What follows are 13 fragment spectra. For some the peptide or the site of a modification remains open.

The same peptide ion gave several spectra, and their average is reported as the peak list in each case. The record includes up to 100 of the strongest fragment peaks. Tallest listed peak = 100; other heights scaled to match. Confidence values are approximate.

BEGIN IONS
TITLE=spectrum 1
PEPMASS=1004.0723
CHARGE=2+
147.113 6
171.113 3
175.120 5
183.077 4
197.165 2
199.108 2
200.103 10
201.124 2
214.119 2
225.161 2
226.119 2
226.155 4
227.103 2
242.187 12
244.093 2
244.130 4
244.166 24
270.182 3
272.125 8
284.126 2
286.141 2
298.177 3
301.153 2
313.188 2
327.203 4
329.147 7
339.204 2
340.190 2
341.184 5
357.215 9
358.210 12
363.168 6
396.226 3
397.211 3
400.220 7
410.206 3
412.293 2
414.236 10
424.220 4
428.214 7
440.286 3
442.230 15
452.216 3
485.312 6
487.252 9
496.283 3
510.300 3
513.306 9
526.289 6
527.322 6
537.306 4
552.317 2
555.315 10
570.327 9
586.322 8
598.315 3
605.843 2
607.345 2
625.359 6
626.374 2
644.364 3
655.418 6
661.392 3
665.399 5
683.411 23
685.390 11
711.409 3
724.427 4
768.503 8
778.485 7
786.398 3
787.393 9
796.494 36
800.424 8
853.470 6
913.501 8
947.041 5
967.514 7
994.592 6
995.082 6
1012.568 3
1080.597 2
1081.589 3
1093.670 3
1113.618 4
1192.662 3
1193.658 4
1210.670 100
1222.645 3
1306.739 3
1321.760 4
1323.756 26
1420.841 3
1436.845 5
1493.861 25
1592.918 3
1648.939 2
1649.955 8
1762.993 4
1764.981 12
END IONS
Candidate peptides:
- LKDGVGLLPTVLDVVEN[Deamidated]PK 0.99
Molecular formula: C91H155N21O29 | Matched intensity: 38%
Annotation: {"147.113": "y1", "244.166": "y2", "242.187": "b2", "357.215": "b3", "414.236": "b4", "513.306": "b5", "570.327": "b6", "683.411": "b7", "796.494": "b8", "994.592": "b10", "1093.670": "b11", "661.392": "b13++", "1420.841": "b14", "1648.939": "b16", "226.155": "y2-H2O", "341.184": "y3-H2O", "1306.739": "y12-H2O", "225.161": "b2-NH3", "339.204": "b3-H2O", "340.190": "b3-NH3", "396.226": "b4-H2O", "397.211": "b4-NH3", "496.283": "b5-NH3", "552.317": "b6-H2O", "665.399": "b7-H2O", "778.485": "b8-H2O", "485.312": "a5", "655.418": "a7", "768.503": "a8", "214.119": "int GVG", "270.182": "int VGL", "272.125": "int DGV", "298.177": "int PTV", "301.153": "int KDG", "327.203": "int GVGL", "329.147": "int DGVG", "400.220": "int KDGV", "526.289": "int PTVLD", "625.359": "int PTVLDV"}

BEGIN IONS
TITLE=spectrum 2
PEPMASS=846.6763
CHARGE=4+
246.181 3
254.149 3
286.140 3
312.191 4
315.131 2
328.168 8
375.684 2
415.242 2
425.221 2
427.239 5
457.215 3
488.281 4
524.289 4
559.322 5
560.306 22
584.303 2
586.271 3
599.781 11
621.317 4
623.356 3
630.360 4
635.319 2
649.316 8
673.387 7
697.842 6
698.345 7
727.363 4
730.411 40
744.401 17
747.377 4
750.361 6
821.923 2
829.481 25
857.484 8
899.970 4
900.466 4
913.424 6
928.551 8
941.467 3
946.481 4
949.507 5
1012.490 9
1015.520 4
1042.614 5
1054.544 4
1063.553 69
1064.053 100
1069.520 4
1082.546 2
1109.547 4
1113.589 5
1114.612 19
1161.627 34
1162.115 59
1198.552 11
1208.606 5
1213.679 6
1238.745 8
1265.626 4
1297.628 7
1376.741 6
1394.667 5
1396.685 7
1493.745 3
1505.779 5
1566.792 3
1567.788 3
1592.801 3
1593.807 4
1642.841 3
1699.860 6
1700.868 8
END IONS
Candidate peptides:
- LGEAMQAVQFGNPAERNDIAM[Oxidation]GPLINAAALER 0.50
- LGEAM[Oxidation]QAVQFGNPAERNDIAMGPLINAAALER 0.05
Annotation (top candidate): {"488.281": "y4", "559.322": "y5", "630.360": "y6", "744.401": "y7", "857.484": "y8", "1699.860": "b16", "727.363": "y7-NH3", "1396.685": "b14-H2O", "1012.490": "b19-H2O++", "1198.552": "b23-H2O++", "1700.868": "b16 isotope"}

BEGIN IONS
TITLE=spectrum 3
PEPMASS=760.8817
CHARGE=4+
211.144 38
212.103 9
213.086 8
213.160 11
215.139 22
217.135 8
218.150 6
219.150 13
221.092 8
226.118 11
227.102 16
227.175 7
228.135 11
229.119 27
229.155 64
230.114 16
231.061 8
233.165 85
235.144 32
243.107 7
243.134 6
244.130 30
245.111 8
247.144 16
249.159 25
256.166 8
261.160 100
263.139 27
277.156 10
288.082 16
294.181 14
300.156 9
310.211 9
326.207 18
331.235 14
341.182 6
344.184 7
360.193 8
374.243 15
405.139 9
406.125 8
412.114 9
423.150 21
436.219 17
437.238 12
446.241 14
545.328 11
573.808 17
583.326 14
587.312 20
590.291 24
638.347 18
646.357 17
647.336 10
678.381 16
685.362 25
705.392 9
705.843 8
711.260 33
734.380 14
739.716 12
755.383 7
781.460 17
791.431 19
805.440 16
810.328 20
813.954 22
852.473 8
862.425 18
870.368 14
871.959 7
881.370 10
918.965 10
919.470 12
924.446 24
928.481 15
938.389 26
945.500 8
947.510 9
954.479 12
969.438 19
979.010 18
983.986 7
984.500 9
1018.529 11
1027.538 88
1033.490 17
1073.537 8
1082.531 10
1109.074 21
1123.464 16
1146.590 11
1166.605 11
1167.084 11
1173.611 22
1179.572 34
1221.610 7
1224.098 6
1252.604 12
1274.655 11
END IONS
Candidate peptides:
- LFIYGN[Deamidated]DYPTNDGTGVRDFIHVVDLAK 0.99
Molecular formula: C139H206N34O43 | Matched intensity: 32%
Annotation: {"218.150": "y2", "331.235": "y3", "545.328": "y5", "781.460": "y7", "813.954": "y15++", "928.481": "y17++", "979.010": "y18++", "1027.538": "y19++", "685.362": "y19+++", "1109.074": "y20++", "739.716": "y20+++", "1224.098": "y22++", "1252.604": "y23++", "261.160": "b2", "374.243": "b3", "805.440": "y15-NH3++", "919.470": "y17-H2O++", "1018.529": "y19-H2O++", "969.438": "b8-H2O", "233.165": "a2", "288.082": "int GN[Deamidated]D", "300.156": "int DLA"}

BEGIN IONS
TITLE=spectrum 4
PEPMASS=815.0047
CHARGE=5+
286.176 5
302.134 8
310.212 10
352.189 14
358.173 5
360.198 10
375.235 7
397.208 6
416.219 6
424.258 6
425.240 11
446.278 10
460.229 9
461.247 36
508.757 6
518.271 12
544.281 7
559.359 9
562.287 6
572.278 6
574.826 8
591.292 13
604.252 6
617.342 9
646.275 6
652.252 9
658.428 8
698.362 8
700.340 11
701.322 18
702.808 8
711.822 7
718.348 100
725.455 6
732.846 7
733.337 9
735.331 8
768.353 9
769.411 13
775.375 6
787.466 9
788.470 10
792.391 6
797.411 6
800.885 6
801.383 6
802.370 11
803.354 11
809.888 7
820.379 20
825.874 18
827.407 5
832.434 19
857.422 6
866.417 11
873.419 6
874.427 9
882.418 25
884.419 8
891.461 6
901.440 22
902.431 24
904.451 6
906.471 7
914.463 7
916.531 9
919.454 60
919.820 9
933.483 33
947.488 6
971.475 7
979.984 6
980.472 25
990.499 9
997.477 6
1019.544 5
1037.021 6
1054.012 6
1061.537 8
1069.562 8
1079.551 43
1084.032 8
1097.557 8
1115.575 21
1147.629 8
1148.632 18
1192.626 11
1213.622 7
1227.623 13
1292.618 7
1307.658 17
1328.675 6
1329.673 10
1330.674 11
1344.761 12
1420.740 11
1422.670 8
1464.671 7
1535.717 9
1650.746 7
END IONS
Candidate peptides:
- LATEFSGNVPVLN[Deamidated]AGDGSN[Deamidated]QHPTQTLLDLFTIQETQGR 0.90
Molecular formula: C176H276N48O63 | Matched intensity: 45%
Annotation: {"360.198": "y3", "461.247": "y4", "718.348": "y6", "416.219": "y7++", "1079.551": "y9", "1192.626": "y10", "1307.658": "y11", "1420.740": "y12", "286.176": "b3", "562.287": "b5", "820.379": "b8", "919.454": "b9", "1115.575": "b11", "572.278": "y5-H2O", "700.340": "y6-H2O", "701.322": "y6-NH3", "914.463": "y8-H2O", "1061.537": "y9-H2O", "397.208": "b4-H2O", "544.281": "b5-H2O", "802.370": "b8-H2O", "803.354": "b8-NH3", "901.440": "b9-H2O", "902.431": "b9-NH3", "1097.557": "b11-H2O", "792.391": "a8", "891.461": "a9", "302.134": "int ATE", "310.212": "int PVL", "358.173": "int SGNV", "425.240": "int PVLN[Deamidated]"}

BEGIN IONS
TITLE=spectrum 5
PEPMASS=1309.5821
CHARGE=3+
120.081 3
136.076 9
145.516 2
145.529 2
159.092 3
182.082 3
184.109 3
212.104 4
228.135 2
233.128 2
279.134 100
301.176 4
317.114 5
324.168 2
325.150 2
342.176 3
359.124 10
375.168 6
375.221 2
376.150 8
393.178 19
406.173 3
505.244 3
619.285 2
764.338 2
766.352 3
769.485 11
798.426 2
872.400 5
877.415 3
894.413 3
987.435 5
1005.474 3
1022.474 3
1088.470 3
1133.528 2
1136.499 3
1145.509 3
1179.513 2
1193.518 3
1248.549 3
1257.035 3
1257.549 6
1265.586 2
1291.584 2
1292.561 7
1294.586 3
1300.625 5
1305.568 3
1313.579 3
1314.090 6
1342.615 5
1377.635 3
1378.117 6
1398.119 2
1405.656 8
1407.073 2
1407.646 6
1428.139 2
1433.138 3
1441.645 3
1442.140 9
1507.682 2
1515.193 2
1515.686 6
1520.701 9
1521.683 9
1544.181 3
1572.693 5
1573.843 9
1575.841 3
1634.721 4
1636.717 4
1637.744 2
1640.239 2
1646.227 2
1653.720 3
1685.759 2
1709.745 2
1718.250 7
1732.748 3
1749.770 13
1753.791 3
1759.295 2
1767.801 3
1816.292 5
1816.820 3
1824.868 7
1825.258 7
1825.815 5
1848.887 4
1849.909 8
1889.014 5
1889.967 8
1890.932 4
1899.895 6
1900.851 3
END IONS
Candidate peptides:
- LGWSQYHDTGFIN[Deamidated]NN[Deamidated]GPTHEN[Deamidated]QLGAGAFGGYQVNPY 0.70
- LGWSQYHDTGFINN[Deamidated]N[Deamidated]GPTHEN[Deamidated]QLGAGAFGGYQVNPY 0.20
Annotation (top candidate): {"182.082": "y1", "279.134": "y2", "393.178": "y3", "1300.625": "y13", "872.400": "b7", "987.435": "b8", "1088.470": "b9", "1145.509": "b10", "1292.561": "b11", "1405.656": "b12", "1520.701": "b13", "1634.721": "b14", "1749.770": "b15", "1193.518": "b21++", "1257.549": "b22++", "1314.090": "b23++", "1342.615": "b24++", "1378.117": "b25++", "1442.140": "b27++", "1515.686": "b28++", "1544.181": "b29++", "1572.693": "b30++", "1718.250": "b32++", "1767.801": "b33++", "1824.868": "b34++", "375.168": "y3-H2O", "376.150": "y3-NH3", "766.352": "y6-NH3", "1732.748": "b15-NH3", "1248.549": "b22-H2O++", "1305.568": "b23-NH3++", "1398.119": "b26-NH3++", "1433.138": "b27-H2O++", "1709.745": "b32-NH3++", "1759.295": "b33-NH3++", "1816.292": "b34-NH3++", "184.109": "int NP-CO", "212.104": "int NP", "228.135": "int QV", "342.176": "int QVN", "406.173": "int GGYQ", "505.244": "int YQVN", "120.081": "imm F", "136.076": "imm Y", "159.092": "imm W", "1521.683": "b13 isotope", "1816.820": "b34-NH3++ isotope"}

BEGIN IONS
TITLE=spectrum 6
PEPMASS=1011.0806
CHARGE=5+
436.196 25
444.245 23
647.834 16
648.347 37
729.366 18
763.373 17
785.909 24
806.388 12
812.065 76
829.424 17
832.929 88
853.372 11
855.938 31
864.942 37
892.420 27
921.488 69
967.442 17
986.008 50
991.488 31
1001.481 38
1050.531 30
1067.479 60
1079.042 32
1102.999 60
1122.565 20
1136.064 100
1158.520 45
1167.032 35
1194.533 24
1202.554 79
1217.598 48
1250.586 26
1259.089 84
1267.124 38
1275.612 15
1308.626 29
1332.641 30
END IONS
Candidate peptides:
- KVTDGVVTDEIHYLSAIEEGNYVIAQAN[Deamidated]SN[Deamidated]LDEEGHFVEDLVTC[Carbamidomethyl]R 0.98
Molecular formula: C218H336N56O80S | Matched intensity: 59%
Annotation: {"436.196": "y3", "648.347": "y5", "763.373": "y6", "892.420": "y7", "991.488": "y8", "1275.612": "y10", "1332.641": "y11", "853.372": "y14++", "967.442": "y16++", "444.245": "b4", "647.834": "b12++", "729.366": "b13++", "785.909": "b14++", "829.424": "b15++", "864.942": "b16++", "921.488": "b17++", "986.008": "b18++", "1050.531": "b19++", "1079.042": "b20++", "1136.064": "b21++", "1217.598": "b22++", "812.065": "b22+++", "1267.124": "b23++", "1194.533": "y21-H2O++", "855.938": "b16-H2O++"}

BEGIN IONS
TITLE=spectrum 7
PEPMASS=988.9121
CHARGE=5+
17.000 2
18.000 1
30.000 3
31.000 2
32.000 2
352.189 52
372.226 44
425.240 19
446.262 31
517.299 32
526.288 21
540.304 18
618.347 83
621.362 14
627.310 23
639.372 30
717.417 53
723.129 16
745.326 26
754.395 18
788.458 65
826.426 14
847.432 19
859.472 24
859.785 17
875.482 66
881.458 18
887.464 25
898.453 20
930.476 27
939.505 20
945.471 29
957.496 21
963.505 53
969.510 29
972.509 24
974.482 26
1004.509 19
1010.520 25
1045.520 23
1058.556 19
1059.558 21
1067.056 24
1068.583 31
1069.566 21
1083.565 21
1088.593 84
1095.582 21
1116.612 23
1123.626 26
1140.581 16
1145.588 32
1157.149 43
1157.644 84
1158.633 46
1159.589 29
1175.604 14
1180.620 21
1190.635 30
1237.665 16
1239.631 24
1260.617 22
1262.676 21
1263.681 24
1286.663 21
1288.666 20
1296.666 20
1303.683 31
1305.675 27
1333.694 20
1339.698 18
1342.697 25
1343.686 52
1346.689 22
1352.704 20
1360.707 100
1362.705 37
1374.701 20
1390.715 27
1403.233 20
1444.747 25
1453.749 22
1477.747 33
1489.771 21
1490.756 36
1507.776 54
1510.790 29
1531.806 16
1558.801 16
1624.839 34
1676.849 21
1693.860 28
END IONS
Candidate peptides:
- LDPVTLEVTQAIHN[Deamidated]DLKPFGATINNTTQTLWFGNTVNSAVTAIDAK 0.55
- LDPVTLEVTQAIHNDLKPFGATINN[Deamidated]TTQTLWFGNTVNSAVTAIDAK 0.15
- LDPVTLEVTQAIHNDLKPFGATIN[Deamidated]NTTQTLWFGNTVNSAVTAIDAK 0.15
Annotation (top candidate): {"446.262": "y4", "517.299": "y5", "618.347": "y6", "717.417": "y7", "788.458": "y8", "875.482": "y9", "1088.593": "y11", "1303.683": "y13", "1360.707": "y14", "1507.776": "y15", "754.395": "y15++", "1693.860": "y16", "847.432": "y16++", "425.240": "b4", "526.288": "b5", "639.372": "b6", "1067.056": "b19++", "1095.582": "b20++", "972.509": "y10-NH3", "1286.663": "y13-NH3", "1342.697": "y14-H2O", "1343.686": "y14-NH3", "1489.771": "y15-H2O", "1490.756": "y15-NH3", "1676.849": "y16-NH3", "621.362": "b6-H2O", "1263.681": "b12-NH3", "1058.556": "b19-NH3++", "1444.747": "b27-NH3++", "1558.801": "b29-H2O++", "540.304": "int PVTLE"}

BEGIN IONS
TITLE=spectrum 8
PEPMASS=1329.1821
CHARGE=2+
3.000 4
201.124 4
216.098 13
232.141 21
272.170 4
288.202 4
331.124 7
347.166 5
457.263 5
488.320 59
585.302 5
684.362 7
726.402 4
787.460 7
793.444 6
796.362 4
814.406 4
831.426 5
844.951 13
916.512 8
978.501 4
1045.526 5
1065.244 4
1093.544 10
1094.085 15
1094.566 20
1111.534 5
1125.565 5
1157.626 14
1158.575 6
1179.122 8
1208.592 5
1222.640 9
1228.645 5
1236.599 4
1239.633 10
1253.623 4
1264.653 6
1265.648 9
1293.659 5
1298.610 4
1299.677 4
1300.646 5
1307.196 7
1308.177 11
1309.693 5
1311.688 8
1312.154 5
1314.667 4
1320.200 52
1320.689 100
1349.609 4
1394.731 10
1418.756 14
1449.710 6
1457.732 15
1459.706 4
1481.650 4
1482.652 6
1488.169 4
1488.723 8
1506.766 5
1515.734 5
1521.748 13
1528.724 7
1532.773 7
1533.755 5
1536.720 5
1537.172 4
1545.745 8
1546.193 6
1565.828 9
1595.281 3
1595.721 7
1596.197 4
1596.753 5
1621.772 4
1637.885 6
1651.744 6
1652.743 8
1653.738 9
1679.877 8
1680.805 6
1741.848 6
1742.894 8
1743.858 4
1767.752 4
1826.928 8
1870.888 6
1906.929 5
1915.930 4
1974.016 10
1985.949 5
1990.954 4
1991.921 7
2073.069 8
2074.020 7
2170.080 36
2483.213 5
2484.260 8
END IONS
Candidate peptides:
- KGN[Deamidated]ANVVFFDGITAGEKDFSTLVAR 0.80
- KGNAN[Deamidated]VVFFDGITAGEKDFSTLVAR 0.15
Annotation (top candidate): {"793.444": "y7", "1222.640": "y11", "1293.659": "y12", "1394.731": "y13", "1679.877": "y16", "1826.928": "y17", "1974.016": "y18", "2073.069": "y19", "1179.122": "y22++", "1236.599": "y23++", "585.302": "b6", "684.362": "b7", "831.426": "b8", "978.501": "b9", "1093.544": "b10", "1621.772": "b16", "2483.213": "b24", "814.406": "b8-NH3", "1320.200": "parent-H2O++", "1320.689": "parent-NH3++"}
Likely interfering peptide: EVLEALANERNPLYEEIADVTIR [z=2] - y2 288.202, y4 488.320, b7 726.402, y7 787.460, y8 916.512, b11 1239.633, y12 1418.756, y13 1532.773, b15 1741.848, b19 2170.080

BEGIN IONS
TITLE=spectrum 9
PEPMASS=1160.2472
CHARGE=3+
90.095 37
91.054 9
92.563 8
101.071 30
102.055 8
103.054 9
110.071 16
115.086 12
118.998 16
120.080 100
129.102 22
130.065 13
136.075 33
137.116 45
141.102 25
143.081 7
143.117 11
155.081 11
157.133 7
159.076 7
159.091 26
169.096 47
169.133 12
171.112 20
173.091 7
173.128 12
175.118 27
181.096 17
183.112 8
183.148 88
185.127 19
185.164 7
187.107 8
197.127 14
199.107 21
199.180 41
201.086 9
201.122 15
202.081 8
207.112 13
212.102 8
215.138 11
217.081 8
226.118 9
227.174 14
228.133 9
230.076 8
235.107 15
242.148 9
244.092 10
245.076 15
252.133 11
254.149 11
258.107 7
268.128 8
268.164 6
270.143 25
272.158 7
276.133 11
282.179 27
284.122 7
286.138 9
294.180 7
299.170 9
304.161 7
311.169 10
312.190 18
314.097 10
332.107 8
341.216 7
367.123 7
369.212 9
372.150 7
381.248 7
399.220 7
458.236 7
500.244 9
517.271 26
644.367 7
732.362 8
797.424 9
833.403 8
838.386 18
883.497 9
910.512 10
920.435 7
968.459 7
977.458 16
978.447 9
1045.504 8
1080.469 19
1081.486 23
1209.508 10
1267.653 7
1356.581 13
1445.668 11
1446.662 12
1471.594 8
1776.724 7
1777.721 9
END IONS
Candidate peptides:
- LIPITSQNRIPLLQN[Deamidated]GTFDFECGSTTNNVER 0.75
- LIPITSQN[Deamidated]RIPLLQNGTFDFECGSTTNNVER 0.10
Annotation (top candidate): {"175.118": "y1", "304.161": "y2", "517.271": "y4", "732.362": "y6", "833.403": "y7", "920.435": "y8", "977.458": "y9", "1080.469": "y10", "1209.508": "y11", "1356.581": "y12", "1471.594": "y13", "1776.724": "y16", "227.174": "b2", "500.244": "y4-NH3", "199.180": "a2", "294.180": "int PIT-H2O", "312.190": "int PIT", "399.220": "int PITS", "101.071": "imm Q", "102.055": "imm E", "120.080": "imm F", "978.447": "y9 isotope", "1081.486": "y10 isotope", "1777.721": "y16 isotope"}

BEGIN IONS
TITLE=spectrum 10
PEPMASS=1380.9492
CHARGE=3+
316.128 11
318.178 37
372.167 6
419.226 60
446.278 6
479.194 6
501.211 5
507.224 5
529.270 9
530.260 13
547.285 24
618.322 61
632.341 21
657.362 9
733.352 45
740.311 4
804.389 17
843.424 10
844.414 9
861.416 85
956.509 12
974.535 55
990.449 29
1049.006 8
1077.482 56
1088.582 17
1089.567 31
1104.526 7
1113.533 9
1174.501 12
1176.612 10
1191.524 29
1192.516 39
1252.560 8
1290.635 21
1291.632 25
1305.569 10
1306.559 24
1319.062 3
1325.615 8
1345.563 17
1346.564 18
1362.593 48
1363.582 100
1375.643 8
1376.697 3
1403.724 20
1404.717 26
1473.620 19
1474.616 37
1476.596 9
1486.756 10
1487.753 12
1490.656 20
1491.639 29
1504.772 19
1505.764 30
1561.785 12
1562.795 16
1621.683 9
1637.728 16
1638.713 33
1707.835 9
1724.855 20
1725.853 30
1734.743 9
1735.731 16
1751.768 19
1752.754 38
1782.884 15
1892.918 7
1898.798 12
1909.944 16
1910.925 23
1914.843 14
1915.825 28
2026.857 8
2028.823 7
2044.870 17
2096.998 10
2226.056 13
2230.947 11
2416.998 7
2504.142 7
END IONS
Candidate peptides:
- LGFKGETQIN[Deamidated]SDLTGYGQWEYNFQGN[Deamidated]NSEGADAQTGNK 0.50
- LGFKGETQIN[Deamidated]SDLTGYGQWEYNFQGNN[Deamidated]SEGADAQTGNK 0.35
- LGFKGETQIN[Deamidated]SDLTGYGQWEYN[Deamidated]FQGNNSEGADAQTGNK 0.15
Annotation (top candidate): {"419.226": "y4", "547.285": "y5", "618.322": "y6", "733.352": "y7", "804.389": "y8", "861.416": "y9", "990.449": "y10", "1077.482": "y11", "1191.524": "y12", "1306.559": "y13", "1363.582": "y14", "1491.639": "y15", "1638.713": "y16", "1752.754": "y17", "1915.825": "y18", "2044.870": "y19", "2230.947": "y20", "318.178": "b3", "446.278": "b4", "632.341": "b6", "974.535": "b9", "1089.567": "b10", "1176.612": "b11", "1291.632": "b12", "1404.717": "b13", "1505.764": "b14", "1562.795": "b15", "1725.853": "b16", "1782.884": "b17", "1910.925": "b18", "2096.998": "b19", "1049.006": "b19++", "2226.056": "b20", "1113.533": "b20++", "1325.615": "b23++", "529.270": "y5-H2O", "530.260": "y5-NH3", "1174.501": "y12-NH3", "1345.563": "y14-H2O", "1346.564": "y14-NH3", "1473.620": "y15-H2O", "1474.616": "y15-NH3", "1621.683": "y16-NH3", "1734.743": "y17-H2O", "1735.731": "y17-NH3", "1898.798": "y18-NH3", "2026.857": "y19-H2O", "843.424": "b8-H2O", "844.414": "b8-NH3", "956.509": "b9-H2O", "1487.753": "b14-H2O", "1707.835": "b16-H2O", "1892.918": "b18-H2O", "1104.526": "b20-H2O++", "1376.697": "a13", "316.128": "int WE", "372.167": "int GQW", "479.194": "int WEY", "501.211": "int GQWE", "1192.516": "y12 isotope"}

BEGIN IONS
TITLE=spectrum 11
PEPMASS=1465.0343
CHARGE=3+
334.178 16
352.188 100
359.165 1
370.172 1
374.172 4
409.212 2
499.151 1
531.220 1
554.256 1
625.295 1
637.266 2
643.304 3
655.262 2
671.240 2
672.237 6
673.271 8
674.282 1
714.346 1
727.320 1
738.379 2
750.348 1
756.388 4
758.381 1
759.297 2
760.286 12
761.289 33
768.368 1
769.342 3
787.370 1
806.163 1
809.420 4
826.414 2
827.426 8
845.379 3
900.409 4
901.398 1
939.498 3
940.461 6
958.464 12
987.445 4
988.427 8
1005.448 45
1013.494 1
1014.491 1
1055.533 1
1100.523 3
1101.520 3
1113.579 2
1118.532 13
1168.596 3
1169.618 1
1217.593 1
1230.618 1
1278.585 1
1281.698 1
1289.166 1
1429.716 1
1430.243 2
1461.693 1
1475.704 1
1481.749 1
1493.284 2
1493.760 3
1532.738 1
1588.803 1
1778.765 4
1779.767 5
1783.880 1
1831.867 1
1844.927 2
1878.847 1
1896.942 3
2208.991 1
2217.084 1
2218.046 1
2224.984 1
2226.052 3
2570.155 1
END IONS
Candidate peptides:
- LGEGSGAALAMPIIEAAC[Carbamidomethyl]AIYN[Deamidated]N[Deamidated]MGELAASNIVLPGNTTSDLNS 0.65
- LGEGSGAALAMPIIEAAC[Carbamidomethyl]AIYN[Deamidated]NMGELAASN[Deamidated]IVLPGNTTSDLNS 0.10
- LGEGSGAALAMPIIEAAC[Carbamidomethyl]AIYNN[Deamidated]MGELAASN[Deamidated]IVLPGNTTSDLNS 0.10
Annotation (top candidate): {"1005.448": "y10", "1118.532": "y11", "1217.593": "y12", "643.304": "b8", "756.388": "b9", "827.426": "b10", "958.464": "b11", "1055.533": "b12", "1168.596": "b13", "1281.698": "b14", "1481.749": "b16", "1783.880": "b19", "1896.942": "b20", "987.445": "y10-H2O", "988.427": "y10-NH3", "1100.523": "y11-H2O", "1101.520": "y11-NH3", "554.256": "b7-H2O", "625.295": "b8-H2O", "738.379": "b9-H2O", "809.420": "b10-H2O", "940.461": "b11-H2O", "370.172": "int PGNT", "374.172": "int GNTT", "1169.618": "b13 isotope"}

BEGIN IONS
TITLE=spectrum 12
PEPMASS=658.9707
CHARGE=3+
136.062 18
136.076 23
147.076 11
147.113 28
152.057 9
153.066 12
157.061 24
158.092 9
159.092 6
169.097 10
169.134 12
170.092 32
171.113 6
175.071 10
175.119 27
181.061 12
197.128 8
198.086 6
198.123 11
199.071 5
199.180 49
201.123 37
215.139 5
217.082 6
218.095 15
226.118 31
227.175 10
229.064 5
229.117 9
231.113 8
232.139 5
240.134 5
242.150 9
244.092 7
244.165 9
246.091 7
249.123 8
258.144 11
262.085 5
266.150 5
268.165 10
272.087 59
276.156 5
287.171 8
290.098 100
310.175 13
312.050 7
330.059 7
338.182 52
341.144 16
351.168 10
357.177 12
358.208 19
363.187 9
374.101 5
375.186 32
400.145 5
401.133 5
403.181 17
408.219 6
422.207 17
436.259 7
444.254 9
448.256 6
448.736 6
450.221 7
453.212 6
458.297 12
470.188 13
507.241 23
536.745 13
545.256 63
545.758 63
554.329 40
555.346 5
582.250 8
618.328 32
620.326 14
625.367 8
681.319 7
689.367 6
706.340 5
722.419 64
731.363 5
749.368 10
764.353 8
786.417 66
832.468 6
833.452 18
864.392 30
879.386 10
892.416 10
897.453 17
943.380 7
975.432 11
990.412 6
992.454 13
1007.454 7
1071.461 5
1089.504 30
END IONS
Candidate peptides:
- LGTQANN[Deamidated]M[Oxidation]HVWSDATGQK 0.30
- LGTQAN[Deamidated]NM[Oxidation]HVWSDATGQK 0.30
Annotation (top candidate): {"147.113": "y1", "706.340": "y7", "892.416": "y8", "171.113": "b2", "258.144": "y2-NH3", "158.092": "y3-NH3++", "244.165": "a3", "159.092": "imm W"}

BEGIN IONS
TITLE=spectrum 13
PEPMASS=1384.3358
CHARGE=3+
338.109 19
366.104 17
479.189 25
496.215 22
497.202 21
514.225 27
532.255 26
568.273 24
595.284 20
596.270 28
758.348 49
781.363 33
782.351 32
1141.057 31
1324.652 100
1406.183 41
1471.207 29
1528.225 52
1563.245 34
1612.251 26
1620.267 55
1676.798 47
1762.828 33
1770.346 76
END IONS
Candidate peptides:
- LGGNGDVWLNANEYPTAVEFQLTQQTLNRYPEC[Carbamidomethyl]QPK 0.90
Molecular formula: C183H276N50O59S | Matched intensity: 66%
Annotation: {"532.255": "y4", "758.348": "y6", "596.270": "y9++", "1762.828": "y14", "1324.652": "y22++", "1406.183": "y23++", "1563.245": "y26++", "1620.267": "y27++", "1676.798": "y28++", "514.225": "b6", "496.215": "b6-H2O", "497.202": "b6-NH3", "595.284": "b7-H2O", "781.363": "b8-H2O", "782.351": "b8-NH3"}

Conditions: Species: Escherichia coli. These are HCD spectra.